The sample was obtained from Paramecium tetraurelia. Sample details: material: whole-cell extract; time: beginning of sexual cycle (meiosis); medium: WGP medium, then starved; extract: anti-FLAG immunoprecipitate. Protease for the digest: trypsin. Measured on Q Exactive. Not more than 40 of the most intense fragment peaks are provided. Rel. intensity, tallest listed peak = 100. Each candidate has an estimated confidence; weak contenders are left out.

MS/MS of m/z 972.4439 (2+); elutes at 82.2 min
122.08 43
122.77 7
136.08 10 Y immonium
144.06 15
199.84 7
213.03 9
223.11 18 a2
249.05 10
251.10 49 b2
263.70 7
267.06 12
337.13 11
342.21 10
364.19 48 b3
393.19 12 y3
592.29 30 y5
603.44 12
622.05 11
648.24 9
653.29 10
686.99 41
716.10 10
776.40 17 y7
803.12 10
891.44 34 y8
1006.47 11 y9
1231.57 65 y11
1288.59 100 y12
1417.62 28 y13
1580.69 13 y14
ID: SYLYEGPQDDAIAQSMR (very strong, 99%)
Mods: none
Precursor mass error: +0.1 ppm
Termini: one end was not made by the enzyme